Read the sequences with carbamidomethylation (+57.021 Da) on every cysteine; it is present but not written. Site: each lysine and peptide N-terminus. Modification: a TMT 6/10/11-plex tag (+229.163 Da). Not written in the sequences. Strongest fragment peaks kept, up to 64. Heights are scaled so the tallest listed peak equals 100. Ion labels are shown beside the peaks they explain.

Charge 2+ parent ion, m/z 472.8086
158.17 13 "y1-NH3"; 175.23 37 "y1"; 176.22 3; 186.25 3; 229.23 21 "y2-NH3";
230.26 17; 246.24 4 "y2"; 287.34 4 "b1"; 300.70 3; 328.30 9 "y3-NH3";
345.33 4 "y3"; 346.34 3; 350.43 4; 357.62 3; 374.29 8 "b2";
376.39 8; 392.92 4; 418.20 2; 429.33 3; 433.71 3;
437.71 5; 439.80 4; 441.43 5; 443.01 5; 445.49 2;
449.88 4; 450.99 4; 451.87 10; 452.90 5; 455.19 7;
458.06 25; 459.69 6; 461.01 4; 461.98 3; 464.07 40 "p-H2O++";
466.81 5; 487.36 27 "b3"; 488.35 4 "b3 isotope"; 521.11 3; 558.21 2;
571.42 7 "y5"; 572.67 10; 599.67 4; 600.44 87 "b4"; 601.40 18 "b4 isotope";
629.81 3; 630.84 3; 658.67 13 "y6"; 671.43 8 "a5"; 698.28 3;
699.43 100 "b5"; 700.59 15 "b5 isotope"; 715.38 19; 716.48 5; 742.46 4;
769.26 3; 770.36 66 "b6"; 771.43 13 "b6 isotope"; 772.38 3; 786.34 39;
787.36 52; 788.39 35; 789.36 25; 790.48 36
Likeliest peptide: GSLLVAR
Confidence in the match: near certain
Next best: none found
Molecular formula: C39[13C]4H78N11[15N]O11; Calculated mass: 943.6018 Da; Error: +0.9 ppm; Bonds covered: 6 of 6; Protein: V-type proton ATPase subunit S1 (ATP6AP1, Q15904); Organism: Homo sapiens; Observed mass: 943.603 Da; Stretches of unproven order: none

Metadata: The sample analysed here came from Homo sapiens. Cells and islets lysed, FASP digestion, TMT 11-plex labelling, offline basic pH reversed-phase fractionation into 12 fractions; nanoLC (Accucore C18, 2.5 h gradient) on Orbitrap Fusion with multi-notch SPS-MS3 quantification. Proteins were cut into peptides with trypsin. MS2 spectra: CID, acquired on Orbitrap Fusion. MS2 resolution: low (0.5 m/z tolerance).